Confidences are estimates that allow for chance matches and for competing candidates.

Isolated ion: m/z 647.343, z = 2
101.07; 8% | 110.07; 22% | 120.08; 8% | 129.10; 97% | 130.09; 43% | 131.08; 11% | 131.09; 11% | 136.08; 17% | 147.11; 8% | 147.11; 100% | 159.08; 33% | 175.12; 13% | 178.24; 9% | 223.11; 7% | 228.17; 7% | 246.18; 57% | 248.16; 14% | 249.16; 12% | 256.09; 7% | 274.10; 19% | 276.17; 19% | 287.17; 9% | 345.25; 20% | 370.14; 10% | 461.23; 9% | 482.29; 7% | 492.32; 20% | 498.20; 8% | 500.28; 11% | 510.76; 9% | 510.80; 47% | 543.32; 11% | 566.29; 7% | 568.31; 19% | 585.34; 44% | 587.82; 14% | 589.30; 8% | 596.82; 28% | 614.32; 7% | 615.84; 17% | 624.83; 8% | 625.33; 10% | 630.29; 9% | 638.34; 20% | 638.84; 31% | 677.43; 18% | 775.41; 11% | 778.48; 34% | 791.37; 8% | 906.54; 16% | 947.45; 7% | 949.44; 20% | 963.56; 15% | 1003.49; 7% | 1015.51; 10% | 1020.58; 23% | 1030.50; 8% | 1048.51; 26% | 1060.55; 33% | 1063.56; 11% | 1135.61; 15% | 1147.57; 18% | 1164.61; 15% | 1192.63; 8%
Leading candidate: TGDGGQTK[Carbamidomethyl]FVVK, fairly confident
Formula: C56H92N16O19; Matched intensity: 68%; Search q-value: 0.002; Neutral mass: 1292.671 Da; Residues the ladder does not order: none
Marked peaks:
y1 147.11
y2 246.18
y3 345.25
y4 492.32
y5 677.43
y6 778.48
y7 906.54
y8 963.56
y8^2 482.29
y9 1020.58
y9^2 510.80
y10 1135.61
y10^2 568.31
y11 1192.63
y11^2 596.82
b2 159.08
b3 274.10
b9 949.44
b10 1048.51
b11 1147.57
y1-18 129.10
y1-17 130.09
y2-18 228.17
y11-18^2 587.82
b3-18 256.09
b5-18 370.14
b6-18 498.20
b10-18 1030.50
a2 131.08
precursor-18^2 638.34
precursor-17^2 638.84
internal-TK[Carbamidomethyl] 287.17
Imm-Q 101.07
Imm-F 120.08

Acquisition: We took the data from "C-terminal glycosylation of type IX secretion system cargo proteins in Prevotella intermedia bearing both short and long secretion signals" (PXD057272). The biological source of the sample is Prevotella intermedia ATCC 25611 = DSM 20706. Conditions of this sample: strain: ATCC 25611; medium: brain-heart infusion and tryptic soy broth with hemin, vitamin K and cysteine; time: 24 h growth. Digestion of the proteins employed trypsin. Recorded on Orbitrap Fusion Lumos.